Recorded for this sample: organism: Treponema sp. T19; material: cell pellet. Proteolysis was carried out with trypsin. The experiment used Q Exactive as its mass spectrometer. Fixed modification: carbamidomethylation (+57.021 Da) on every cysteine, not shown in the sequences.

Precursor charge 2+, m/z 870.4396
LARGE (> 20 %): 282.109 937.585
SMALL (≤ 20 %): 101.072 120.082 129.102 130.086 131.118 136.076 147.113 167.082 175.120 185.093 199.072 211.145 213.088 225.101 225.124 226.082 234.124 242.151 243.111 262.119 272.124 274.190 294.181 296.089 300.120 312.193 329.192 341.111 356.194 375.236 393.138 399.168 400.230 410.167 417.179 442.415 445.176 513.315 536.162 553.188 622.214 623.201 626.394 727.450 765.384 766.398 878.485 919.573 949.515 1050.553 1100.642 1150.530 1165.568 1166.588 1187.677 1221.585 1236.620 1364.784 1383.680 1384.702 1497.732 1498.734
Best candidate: [Gln->pyro-Glu]-QDNPDSYPLTILAGPR
Confidence: firm
PTMs: cyclisation to pyroglutamate on the N-terminus
Theoretical neutral mass: 1738.8526 Da
Precursor error: +6.9 ppm
Share of listed intensity explained: 59%
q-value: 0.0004
Protein match: Extracellular solute-binding protein (HMPREF9195_01649, A0AA87TEN7)
Stretches of unproven order: Q1-N3, P4-D5, P8-L9, G14-P15
Fragment ions: 101.072 imm. Q | 136.076 imm. Y | 175.120 y1 | 185.093 int(PD-CO) | 199.072 a2 | 211.145 int(PL) | 213.088 int(PD) | 242.151 int(LAG) | 282.109 int(PDS-H2O) | 294.181 int(PLT-H2O) | 300.120 int(PDS) | 312.193 int(PLT) | 329.192 y3 | 341.111 b3 | 400.230 y4 | 513.315 y5 | 536.162 b5-NH3 | 553.188 b5 | 622.214 b6-H2O | 623.201 b6-NH3 | 626.394 y6 | 727.450 y7 | 919.573 y9-H2O | 937.585 y9 | 1100.642 y10 | 1187.677 y11